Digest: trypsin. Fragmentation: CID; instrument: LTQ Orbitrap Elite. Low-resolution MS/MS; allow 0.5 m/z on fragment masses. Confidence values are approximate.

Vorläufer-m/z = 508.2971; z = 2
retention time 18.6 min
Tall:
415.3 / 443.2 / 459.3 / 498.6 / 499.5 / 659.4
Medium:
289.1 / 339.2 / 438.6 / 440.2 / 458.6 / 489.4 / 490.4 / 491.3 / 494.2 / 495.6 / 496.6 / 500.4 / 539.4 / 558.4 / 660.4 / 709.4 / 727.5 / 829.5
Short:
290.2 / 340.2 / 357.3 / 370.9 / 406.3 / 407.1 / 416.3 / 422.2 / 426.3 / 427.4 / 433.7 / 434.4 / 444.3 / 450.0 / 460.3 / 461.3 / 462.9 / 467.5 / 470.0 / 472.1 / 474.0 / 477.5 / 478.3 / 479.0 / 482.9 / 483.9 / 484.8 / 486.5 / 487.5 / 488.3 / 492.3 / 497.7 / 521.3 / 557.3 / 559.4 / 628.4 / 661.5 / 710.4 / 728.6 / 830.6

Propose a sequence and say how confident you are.
VSK[Acetyl]TVK[Acetyl]GGR (0.90)

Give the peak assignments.
prec-H2O++ = 499.5; y6 = 659.4; y7++ = 415.3; y4 = 459.3; y3 = 289.1; y8++ = 458.6; b3-H2O = 339.2; y5 = 558.4; y6 M+1 = 660.4; b6 = 727.5; b5-H2O = 539.4; b4-H2O = 440.2; y7 = 829.5; b6-H2O = 709.4; y5 M+1 = 559.4; y4 M+1 = 460.3; b5 = 557.3; b3 = 357.3; y7 M+1 = 830.6; b6 M+1 = 728.6

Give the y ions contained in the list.
y3, y4, y5, y6, y7 and y8.

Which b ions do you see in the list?
b3, b5 and b6.

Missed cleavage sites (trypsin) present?
There are none.